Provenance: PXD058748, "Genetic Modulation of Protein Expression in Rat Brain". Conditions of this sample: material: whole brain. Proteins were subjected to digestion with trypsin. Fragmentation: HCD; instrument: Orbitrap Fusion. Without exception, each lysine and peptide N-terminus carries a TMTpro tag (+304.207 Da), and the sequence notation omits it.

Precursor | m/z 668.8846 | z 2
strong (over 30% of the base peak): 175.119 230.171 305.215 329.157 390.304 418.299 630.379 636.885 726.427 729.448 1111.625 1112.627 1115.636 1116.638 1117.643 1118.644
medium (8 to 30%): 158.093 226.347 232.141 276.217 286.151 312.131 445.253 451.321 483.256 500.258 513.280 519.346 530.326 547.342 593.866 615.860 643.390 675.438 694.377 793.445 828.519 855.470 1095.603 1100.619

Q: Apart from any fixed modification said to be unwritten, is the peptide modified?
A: Yes, it is modified: oxidation on M3.

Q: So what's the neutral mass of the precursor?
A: The neutral mass is 1335.755 Da, from (m/z − 1.00728) × 2.

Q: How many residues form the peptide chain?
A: Residues: 9.

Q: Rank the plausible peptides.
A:
1. LEM[Oxidation]VVVNGR (confidence 0.99)

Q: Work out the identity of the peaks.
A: 636.885 (precursor-CH4SO++) | 175.119 (y1) | 305.215 (cleaved tag) | 418.299 (b1) | 726.427 (y7-CH4SO) | 390.304 (a1) | 729.448 (b4-CH4SO) | 329.157 (y3-NH3) | 630.379 (b3-CH4SO) | 547.342 (b2) | 855.470 (y8-CH4SO) | 158.093 (y1-NH3) | 828.519 (b5-CH4SO) | 519.346 (a2) | 643.390 (y6) | 793.445 (b4) | 694.377 (b3) | 232.141 (y2) | 445.253 (y4)

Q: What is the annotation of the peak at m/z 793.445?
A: The ion b4 accounts for m/z 793.445: the first 4 residues (LEMV), charge 1+.

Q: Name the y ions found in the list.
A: y1, y2, y4 and y6.

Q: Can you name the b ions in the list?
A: b1, b2, b3 and b4.